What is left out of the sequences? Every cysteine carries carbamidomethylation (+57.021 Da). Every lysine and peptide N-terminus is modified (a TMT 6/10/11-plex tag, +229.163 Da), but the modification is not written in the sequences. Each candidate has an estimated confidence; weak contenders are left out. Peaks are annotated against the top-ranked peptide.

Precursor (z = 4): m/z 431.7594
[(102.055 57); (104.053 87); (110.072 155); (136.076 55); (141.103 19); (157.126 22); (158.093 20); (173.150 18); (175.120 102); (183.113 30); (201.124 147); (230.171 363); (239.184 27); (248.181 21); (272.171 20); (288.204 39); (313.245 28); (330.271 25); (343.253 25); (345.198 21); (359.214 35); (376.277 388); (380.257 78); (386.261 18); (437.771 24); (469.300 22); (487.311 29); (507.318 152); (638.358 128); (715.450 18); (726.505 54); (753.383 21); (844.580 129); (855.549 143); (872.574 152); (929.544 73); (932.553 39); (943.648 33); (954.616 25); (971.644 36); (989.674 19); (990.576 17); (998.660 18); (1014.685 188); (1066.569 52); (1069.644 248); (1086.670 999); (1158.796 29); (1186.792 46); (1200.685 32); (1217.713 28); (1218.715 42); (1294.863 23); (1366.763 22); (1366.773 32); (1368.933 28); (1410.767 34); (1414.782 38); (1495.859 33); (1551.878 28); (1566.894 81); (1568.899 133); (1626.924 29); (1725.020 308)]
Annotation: 376.28 y1+, 507.32 y2+, 638.36 y3+, 753.38 y4+, 872.57 b3+, 971.64 b4+, 1086.67 b5+, 1217.71 b6+, 726.51 b2-NH3+, 855.55 b3-NH3+, 954.62 b4-NH3+, 1069.64 b5-NH3+, 1200.69 b6-NH3+, 844.58 a3+, 943.65 a4+, 469.30 internal KE-H2O, 487.31 internal KE, 102.06 imm. E, 104.05 imm. M, 230.17 whole tag
Leading candidate: RKEVDMMK
Reliability: 0.99
Other possibilities: n/a
Mods: only the fixed ones
Mass error: -0.5 ppm
Protein match: N(G),N(G)-dimethylarginine dimethylaminohydrolase 1 (DDAH1, O94760)
Precursor neutral mass: 1723.008 Da

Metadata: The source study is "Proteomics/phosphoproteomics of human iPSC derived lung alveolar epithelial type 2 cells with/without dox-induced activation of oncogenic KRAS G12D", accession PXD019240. Species: Homo sapiens. Sample details: strain: iPSC line with NKX2-1 GFP and SFTPC tdTomato reporters; material: iPSC-derived alveolar epithelial type 2 cells; genotype: doxycycline-inducible KRAS G12D in AAVS1; extract: whole proteome; tmt mix: doxycycline vs vehicle. The digesting enzyme was trypsin. Spectra from Q Exactive HF-X. Where isotope peaks gave a fragment's charge, it was converted to its singly charged m/z.